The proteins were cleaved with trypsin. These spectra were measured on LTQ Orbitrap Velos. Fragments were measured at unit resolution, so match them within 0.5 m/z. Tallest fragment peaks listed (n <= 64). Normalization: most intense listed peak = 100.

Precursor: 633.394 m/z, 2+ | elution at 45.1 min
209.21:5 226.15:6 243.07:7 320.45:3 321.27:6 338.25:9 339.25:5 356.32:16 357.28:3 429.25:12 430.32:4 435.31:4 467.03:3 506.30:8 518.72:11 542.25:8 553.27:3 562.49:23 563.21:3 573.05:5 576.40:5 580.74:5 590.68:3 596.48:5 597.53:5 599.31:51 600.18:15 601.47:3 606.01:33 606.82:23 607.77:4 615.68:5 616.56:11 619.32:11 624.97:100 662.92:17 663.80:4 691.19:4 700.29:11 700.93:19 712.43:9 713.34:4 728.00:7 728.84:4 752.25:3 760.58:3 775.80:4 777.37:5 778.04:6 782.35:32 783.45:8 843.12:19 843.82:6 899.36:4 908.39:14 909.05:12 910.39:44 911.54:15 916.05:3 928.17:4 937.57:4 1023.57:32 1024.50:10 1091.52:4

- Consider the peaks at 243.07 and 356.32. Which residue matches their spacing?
  It works out to 113.25, which fits leucine or isoleucine (L/I) (residue mass 113.08).

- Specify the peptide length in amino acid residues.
  Residues: 10.

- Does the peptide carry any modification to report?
  No.

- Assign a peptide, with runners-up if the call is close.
  NKLKYLAFLR
Chance of being right: 99%

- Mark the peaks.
  435.31 (y_3) | 506.30 (y_4) | 619.32 (y_5) | 782.35 (y_6) | 910.39 (y_7) | 1023.57 (y_8) | 576.40 (y_9²⁺) | 243.07 (b_2) | 356.32 (b_3) | 1091.52 (b_9) | 226.15 (b_2-NH3) | 338.25 (b_3-H2O) | 357.28 (b_3 M+1) | 783.45 (y_6 M+1) | 911.54 (y_7 M+1) | 1024.50 (y_8 M+1)

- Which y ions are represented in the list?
  y3, y4, y5, y6, y7, y8 and y9.

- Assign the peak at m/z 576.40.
  At m/z 576.40 the ion is y_9²⁺, which denotes the last 9 residues (KLKYLAFLR), charge 2+.

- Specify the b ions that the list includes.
  b2, b3 and b9.